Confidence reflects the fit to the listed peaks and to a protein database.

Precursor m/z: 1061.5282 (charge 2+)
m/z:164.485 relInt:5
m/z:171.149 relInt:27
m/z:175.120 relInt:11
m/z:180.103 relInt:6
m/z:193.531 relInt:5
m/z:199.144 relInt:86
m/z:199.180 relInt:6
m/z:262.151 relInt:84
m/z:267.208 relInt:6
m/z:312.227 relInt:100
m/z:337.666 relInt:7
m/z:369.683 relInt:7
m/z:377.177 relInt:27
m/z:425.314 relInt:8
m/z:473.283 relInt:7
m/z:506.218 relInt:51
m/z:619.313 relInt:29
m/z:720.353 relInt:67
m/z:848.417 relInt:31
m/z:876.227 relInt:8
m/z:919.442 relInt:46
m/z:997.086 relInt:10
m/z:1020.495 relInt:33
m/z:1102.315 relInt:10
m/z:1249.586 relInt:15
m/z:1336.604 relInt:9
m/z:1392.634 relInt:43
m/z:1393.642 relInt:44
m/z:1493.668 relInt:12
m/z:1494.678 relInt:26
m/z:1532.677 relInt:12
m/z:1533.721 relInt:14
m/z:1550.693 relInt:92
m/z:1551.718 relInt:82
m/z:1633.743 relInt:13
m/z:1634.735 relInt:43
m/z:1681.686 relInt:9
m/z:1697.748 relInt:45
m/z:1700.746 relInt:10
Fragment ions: 175.120 y1 +R, 262.151 y2 +S, 377.177 y3 +D, 506.218 y4 +E, 619.313 y5 +I, 720.353 y6 +T, 848.417 y7 +Q, 919.442 y8 +A, 1020.495 y9 +T, 1392.634 y13, 1493.668 y14 +T, 1550.693 y15 +G, 1697.748 y16 +M(ox), 199.144 b2 +VV, 312.227 b3 +L, 425.314 b4 +I, 1532.677 y15-H2O, 1633.743 y16-CH4SO, 171.149 a2, 1393.642 y13 M+1
Plausible peptides:
1. VVLIM(ox)GTGSNNTAQTIEDSR (firm)
PTMs: oxidation on M5 | Elemental formula: C86H148N26O34S | Monoisotopic mass: 2121.0372 Da | Bond coverage: 15 of 19 | Protein match: 4-hydroxy-tetrahydrodipicolinate synthase (dapA, Q6MRM9) | Position in protein: 72-91 | Residues whose order the peaks leave open: G8-N11

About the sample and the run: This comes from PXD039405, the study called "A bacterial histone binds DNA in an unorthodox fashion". Conditions of this sample: organism: Bdellovibrio bacteriovorus; material: cells; extract: whole cell extract; method: Q Exactive, HCD, 120 min gradient. Protein cleavage by trypsin. These are HCD spectra.